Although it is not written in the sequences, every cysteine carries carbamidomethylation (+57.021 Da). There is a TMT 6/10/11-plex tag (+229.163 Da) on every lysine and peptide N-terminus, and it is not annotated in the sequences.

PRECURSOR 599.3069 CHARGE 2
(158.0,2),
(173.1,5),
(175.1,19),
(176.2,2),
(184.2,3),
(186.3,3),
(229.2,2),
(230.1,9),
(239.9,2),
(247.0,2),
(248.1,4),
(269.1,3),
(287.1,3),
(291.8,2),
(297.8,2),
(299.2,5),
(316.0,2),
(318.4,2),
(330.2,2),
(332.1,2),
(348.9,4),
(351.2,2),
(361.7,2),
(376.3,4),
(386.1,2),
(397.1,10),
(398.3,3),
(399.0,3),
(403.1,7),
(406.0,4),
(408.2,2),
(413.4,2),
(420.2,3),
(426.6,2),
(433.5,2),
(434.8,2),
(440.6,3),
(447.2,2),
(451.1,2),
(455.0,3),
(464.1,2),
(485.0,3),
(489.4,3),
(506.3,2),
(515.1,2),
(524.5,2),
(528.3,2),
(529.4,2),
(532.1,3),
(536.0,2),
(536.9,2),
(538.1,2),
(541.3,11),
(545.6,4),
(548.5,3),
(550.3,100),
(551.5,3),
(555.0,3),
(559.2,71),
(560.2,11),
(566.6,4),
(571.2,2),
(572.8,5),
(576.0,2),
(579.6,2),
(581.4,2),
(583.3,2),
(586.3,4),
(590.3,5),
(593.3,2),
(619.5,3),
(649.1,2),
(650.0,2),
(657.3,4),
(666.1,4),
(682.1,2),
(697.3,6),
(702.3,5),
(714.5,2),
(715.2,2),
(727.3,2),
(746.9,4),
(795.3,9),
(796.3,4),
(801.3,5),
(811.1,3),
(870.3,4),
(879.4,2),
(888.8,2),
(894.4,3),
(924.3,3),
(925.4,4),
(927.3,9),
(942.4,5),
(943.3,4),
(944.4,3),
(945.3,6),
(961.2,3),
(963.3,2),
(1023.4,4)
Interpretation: S(ph)VGIEVER
How sure: 99%
Formula: C45[13C]4H86N12[15N]O19P
Monoisotopic mass: 1196.6005 Da
Mass error: -1.1 ppm
Matched intensity: 35%
Protein match: Bridge-like lipid transfer protein family member 1 (BLTP1, Q2LD37)
Position in protein: 1206-1213
Measured neutral mass: 1196.599 Da
Assigned peaks:
* 550.3 = prec-H3PO4++
* 175.1 = y1+
* 397.1 = b1+
* 795.3 = b5+
* 403.1 = y3+
* 697.3 = b5-H3PO4+
* 702.3 = y6+
* 801.3 = y7+
* 925.4 = b7-H3PO4+
* 1023.4 = b7+
* 287.1 = y2-NH3+
* 894.4 = b6+
* 158.0 = y1-NH3+

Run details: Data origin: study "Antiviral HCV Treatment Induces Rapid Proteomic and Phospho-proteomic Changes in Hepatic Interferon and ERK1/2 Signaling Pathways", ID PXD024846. In terms of species, the sample is from Homo sapiens. Recorded for this sample: material: liver biopsy; clinical group: chronic hepatitis C virus infection; treatment: before and after direct-acting antiviral therapy mixed in TMT plex. The experiment used Orbitrap Fusion as its mass spectrometer. The fragment scans are low resolution (about ±0.5 m/z).